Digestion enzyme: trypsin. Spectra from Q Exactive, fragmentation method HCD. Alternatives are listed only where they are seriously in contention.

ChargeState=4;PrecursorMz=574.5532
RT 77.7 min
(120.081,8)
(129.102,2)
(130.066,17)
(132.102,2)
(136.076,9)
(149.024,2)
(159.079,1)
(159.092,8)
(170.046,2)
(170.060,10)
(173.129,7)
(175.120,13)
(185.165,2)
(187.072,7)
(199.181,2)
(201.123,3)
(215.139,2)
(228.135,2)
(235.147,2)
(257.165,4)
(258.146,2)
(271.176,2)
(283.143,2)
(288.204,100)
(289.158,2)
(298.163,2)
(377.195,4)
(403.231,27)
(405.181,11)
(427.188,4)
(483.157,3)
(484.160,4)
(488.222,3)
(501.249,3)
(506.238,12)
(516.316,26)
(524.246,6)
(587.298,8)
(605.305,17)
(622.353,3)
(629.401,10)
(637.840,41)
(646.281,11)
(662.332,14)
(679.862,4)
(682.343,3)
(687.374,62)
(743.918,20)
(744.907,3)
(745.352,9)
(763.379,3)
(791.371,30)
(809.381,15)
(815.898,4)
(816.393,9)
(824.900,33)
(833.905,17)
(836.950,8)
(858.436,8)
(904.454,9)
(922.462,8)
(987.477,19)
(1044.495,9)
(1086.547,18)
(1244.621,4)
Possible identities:
- EGVHTVGELVGRTESDLLDIR (prob. 99%)
Calculated monoisotopic mass: 2294.1866 Da | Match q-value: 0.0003 | Precursor neutral mass: 2294.184 Da | Residues whose order the peaks leave open: E1-G2, V3-T5, G7-E8, G11-D16
Ion assignments: y1+ = 175.120; y2+ = 288.204; y3+ = 403.231; y4+ = 516.316; y5+ = 629.401; y11++ = 637.840; y12++ = 687.374; y13++ = 743.918; y15++ = 836.950; b2+ = 187.072; b5+ = 524.246; b8+ = 809.381; b9+ = 922.462; b16++ = 833.905; y2-NH3+ = 271.176; b5-H2O+ = 506.238; b6-H2O+ = 605.305; b7-H2O+ = 662.332; b8-H2O+ = 791.371; b9-H2O+ = 904.454; b16-H2O++ = 824.900; a2+ = 159.079; a3+ = 258.146; internal TV-CO = 173.129; internal TV = 201.123